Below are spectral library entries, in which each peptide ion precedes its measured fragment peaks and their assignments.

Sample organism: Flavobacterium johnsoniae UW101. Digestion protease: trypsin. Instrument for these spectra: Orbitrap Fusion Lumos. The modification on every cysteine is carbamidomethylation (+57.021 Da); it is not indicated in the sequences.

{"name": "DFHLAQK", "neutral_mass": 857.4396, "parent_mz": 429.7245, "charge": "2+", "masses": [101.070,102.054,110.070,120.080,127.086,129.065,129.101,130.085,138.065,141.065,143.117,147.112,155.080,159.075,175.085,175.118,183.112,185.127,185.163,195.111,197.127,200.102,201.122,213.159,215.138,217.096,222.122,223.154,225.122,229.117,235.106,239.149,240.133,242.185,243.112,243.132,244.164,251.149,257.138,257.160,257.195,258.143,258.179,271.107,272.170,275.169,275.206,278.646,281.196,282.198,285.133,289.117,290.165,298.678,299.698,304.175,311.170,313.185,322.186,339.211,342.201,346.184,346.207,354.164,356.169,365.246,372.211,382.149,388.290,393.733,398.216,400.159,400.265,403.228,420.761,425.237,426.210,442.264,450.243,453.232,459.268,459.291,468.251,470.296,485.249,487.357,513.243,540.285,553.369,556.283,573.310,584.279,590.338,596.348,598.388,616.351,616.399,617.356,688.368,703.422], "heights": [707,1898,4714,1301,380,394,10000,2739,293,325,450,3425,924,235,494,757,361,375,384,263,4231,607,291,245,3630,282,237,1040,1409,709,4121,294,1079,1826,231,707,368,2080,255,400,476,1241,244,243,764,539,2732,318,277,646,865,330,446,2522,864,738,338,257,1180,325,405,240,1798,1814,336,273,504,1819,1954,364,323,5303,483,508,1012,404,253,362,584,609,288,1859,300,264,474,1787,2015,371,333,263,449,1511,1094,1753,1129,253,2244,271,294,458], "ion": ["immonium Q","","immonium H","immonium F","","","y(1)-H2O","y(1)-NH3","","","","y(1)","","","","","","","","","","","","","","","","","","","a(2)","","","","","","","","","y(2)-H2O","","y(2)-NH3","","","","y(2)","","","","","","","y(5)-NH3++","y(5)++","","","","internal LAQ","internal HLA","","","","y(3)","","","","y(6)++","b(3)-H2O","","","internal FHL","b(3)","","","","","","y(4)-NH3","internal HLAQ","","","y(4)","","","a(4)","","b(4)","","","a(5)","","b(5)","","y(5)","","","","","",""]}
Est. probability: 99%

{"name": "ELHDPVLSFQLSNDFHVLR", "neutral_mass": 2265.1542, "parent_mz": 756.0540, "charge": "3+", "masses": [165.101,169.132,175.117,181.107,183.148,197.127,201.122,207.111,211.142,213.085,215.137,235.106,237.133,251.148,253.091,263.168,276.132,285.133,288.201,310.211,312.154,323.169,334.186,336.201,362.180,363.164,366.174,379.231,380.190,384.200,387.269,397.243,400.159,425.236,449.211,450.736,476.248,477.206,491.222,494.253,495.216,507.302,514.202,524.327,562.295,574.256,592.267,601.232,605.821,613.267,631.315,645.331,649.325,654.367,663.343,664.344,671.394,672.305,673.325,673.390,691.336,700.300,714.318,760.360,776.427,778.371,786.415,804.420,813.386,855.430,866.412,873.440,883.440,891.450,900.463,907.418,924.450,927.455,969.483,970.469,987.493,1010.513,1020.509,1037.535,1038.520,1082.569,1083.553,1100.576,1148.559,1166.576,1193.600,1201.568,1211.609,1228.634,1340.664,1375.701,1445.713,1446.710,1462.733,1575.810], "heights": [509,1208,1854,447,637,1888,429,1490,528,285,777,963,264,282,3967,271,1237,342,1582,690,925,299,289,368,1642,514,557,439,2135,413,1327,491,271,415,820,365,334,3167,275,650,3528,342,288,1626,584,523,619,636,262,324,453,521,406,419,268,275,5508,276,1821,268,2510,525,326,504,337,519,2239,1549,443,1016,289,2524,591,2224,3372,419,301,290,312,1068,10000,343,760,384,793,423,846,6138,368,961,324,423,1622,1445,275,765,488,521,1639,635], "ion": ["","internal PV-CO","y(1)","","","internal PV","internal LS","internal SF-CO","","internal DP","a(2)","internal SF","internal HV","internal LH","internal HD","","internal FQ","internal FH","y(2)","internal PVL","internal DPV","","","y(5)++","b(3)-H2O","internal SFQ","internal LHD","","b(3)","internal FHV","y(3)","internal PVLS","internal DFH","internal DPVL","internal HDPV","y(7)++","internal LSFQ","b(4)-H2O","","y(8)++","b(4)","y(4)-NH3","internal NDFH","y(4)","","b(5)-H2O","b(5)","","y(10)-H2O++","","","","","y(5)-NH3","a(6)","","y(5)","","b(6)-H2O","","b(6)","","","","a(7)","","y(6)","b(7)","","","","b(8)-H2O","y(7)-NH3","b(8)","y(7)","","","","y(8)-H2O","y(8)-NH3","y(8)","","b(9)-H2O","","b(9)","y(9)-H2O","y(9)-NH3","y(9)","b(10)-H2O","b(10)","","","y(10)-NH3","y(10)","","y(11)","y(12)-NH3","y(12)-NH3 M+1","y(12)","y(13)"]}
Est. probability: 99%